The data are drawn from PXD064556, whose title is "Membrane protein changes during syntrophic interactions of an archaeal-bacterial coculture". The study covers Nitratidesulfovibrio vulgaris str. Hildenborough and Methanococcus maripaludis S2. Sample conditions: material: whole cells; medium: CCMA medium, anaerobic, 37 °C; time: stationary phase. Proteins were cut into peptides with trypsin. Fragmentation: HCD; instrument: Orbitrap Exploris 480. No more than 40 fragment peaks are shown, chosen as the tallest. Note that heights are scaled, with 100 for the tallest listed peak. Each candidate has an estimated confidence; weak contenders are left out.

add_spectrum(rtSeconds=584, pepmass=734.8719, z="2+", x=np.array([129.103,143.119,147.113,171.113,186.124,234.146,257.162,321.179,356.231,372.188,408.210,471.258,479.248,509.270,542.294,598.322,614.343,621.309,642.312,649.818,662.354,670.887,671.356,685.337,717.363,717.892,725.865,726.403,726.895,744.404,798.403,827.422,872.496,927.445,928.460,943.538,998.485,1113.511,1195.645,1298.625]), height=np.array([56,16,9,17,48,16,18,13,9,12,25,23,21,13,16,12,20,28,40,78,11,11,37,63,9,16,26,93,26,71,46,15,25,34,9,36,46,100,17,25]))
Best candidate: VAGKDAEGVYASSSK (confidence 0.99)
Elemental formula: C62H101N17O24
Calculated monoisotopic mass: 1467.7205 Da
Share of listed intensity explained: 66%
Bond coverage: 13 of 14
Neutral mass: 1467.729 Da
Order taken from the database: G8-V9
Fragment ions:
1113.511 → y11
649.818 → y13^2
685.337 → y14^2
129.103 → y1-H2O
186.124 → int(GK)
798.403 → y8
998.485 → y10
642.312 → y6
927.445 → y9
621.309 → y12^2
725.865 → prec-H2O^2
1298.625 → y13
408.210 → y4
471.258 → b5
479.248 → y5
257.162 → int(AGK)
171.113 → b2
234.146 → y2
143.119 → a2
542.294 → b6
827.422 → b9
321.179 → y3
372.188 → int(AGKD)
147.113 → y1
356.231 → b4
Another precursor seems to contribute: ELGNLAKPTRDQK, charge 2, m/z 735.41; its peaks: b6 598.322, y6 744.404, y7 872.496, y8 943.538, b11 1195.645